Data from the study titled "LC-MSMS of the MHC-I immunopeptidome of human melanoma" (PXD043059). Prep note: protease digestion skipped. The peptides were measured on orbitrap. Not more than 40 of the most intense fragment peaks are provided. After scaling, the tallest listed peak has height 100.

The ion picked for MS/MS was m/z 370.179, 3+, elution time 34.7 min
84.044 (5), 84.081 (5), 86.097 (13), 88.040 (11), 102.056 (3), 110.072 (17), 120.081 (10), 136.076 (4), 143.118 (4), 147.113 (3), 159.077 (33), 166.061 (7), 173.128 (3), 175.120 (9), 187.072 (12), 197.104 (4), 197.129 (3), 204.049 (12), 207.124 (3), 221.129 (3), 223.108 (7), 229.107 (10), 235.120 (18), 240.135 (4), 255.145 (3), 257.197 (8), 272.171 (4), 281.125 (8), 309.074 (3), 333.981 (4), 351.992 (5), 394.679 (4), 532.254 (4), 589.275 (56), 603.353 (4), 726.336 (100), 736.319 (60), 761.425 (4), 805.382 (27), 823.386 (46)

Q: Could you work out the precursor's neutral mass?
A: By the relation M = (m/z − 1.00728) × 3, M is 1107.515 Da.

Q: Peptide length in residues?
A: The peptide has 10 residues.

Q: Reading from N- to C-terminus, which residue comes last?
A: Arginine [R].

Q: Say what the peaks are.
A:
- 175.120: y1
- 272.171: y2
- 532.254: y4
- 589.275: y5
- 726.336: y6
- 823.386: y7
- 187.072: b2
- 255.145: y2-NH3
- 805.382: y7-H2O
- 88.040: a1
- 159.077: a2
- 197.129: VP internal
- 207.124: PH-CO internal
- 235.120: PH internal
- 84.044: immonium E-H2O
- 102.056: immonium E
- 110.072: immonium H

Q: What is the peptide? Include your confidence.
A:
- DAVPHGEMPR 99%

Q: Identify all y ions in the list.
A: y1, y2, y4, y5, y6 and y7.

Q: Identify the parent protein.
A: DNA replication licensing factor MCM5 (MCM5, P33992), residues 234 to 243.

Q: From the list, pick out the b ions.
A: b2.